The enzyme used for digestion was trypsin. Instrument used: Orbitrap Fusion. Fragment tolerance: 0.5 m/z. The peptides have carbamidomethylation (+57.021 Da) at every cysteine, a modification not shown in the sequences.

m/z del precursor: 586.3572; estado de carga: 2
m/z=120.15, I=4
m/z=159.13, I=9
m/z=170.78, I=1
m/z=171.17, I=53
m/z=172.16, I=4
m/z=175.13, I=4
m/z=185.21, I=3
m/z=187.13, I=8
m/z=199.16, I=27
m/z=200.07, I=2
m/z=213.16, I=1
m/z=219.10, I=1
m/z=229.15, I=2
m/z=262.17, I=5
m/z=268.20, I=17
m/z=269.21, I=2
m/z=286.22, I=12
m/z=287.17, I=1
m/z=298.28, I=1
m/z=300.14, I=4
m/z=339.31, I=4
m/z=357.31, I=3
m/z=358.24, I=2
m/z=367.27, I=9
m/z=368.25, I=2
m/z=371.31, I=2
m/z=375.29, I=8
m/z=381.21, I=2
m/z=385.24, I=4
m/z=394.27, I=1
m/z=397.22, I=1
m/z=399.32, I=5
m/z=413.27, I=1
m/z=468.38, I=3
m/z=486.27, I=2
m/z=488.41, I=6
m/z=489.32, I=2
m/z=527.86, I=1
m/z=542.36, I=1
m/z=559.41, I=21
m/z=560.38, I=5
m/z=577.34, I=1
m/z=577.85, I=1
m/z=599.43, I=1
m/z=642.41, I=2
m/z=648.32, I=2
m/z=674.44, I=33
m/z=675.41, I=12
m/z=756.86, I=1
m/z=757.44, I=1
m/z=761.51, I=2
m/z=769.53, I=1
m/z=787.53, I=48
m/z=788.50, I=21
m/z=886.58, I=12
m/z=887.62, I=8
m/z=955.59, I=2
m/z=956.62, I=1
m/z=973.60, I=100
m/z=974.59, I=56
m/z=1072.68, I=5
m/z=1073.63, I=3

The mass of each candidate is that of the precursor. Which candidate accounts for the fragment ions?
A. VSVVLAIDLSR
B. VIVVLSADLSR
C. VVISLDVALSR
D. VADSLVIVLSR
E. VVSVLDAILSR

VVSVLDAILSR (E). Per candidate, the matched b and y ions number 11 for A, 8 for B, 7 for C, 8 for D and 14 for E.

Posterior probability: 99%
Labelled peaks:
| m/z | ion |
|---|---|
| 175.13 | y1 |
| 262.17 | y2 |
| 375.29 | y3 |
| 488.41 | y4 |
| 559.41 | y5 |
| 674.44 | y6 |
| 787.53 | y7 |
| 886.58 | y8 |
| 973.60 | y9 |
| 1072.68 | y10 |
| 199.16 | b2 |
| 286.22 | b3 |
| 385.24 | b4 |
| 268.20 | b3-H2O |
| 367.27 | b4-H2O |
| 171.17 | a2 |
| 368.25 | b4-H2O M+1 |
| 489.32 | y4 M+1 |
| 560.38 | y5 M+1 |
| 675.41 | y6 M+1 |
| 788.50 | y7 M+1 |
| 887.62 | y8 M+1 |
| 974.59 | y9 M+1 |
| 1073.63 | y10 M+1 |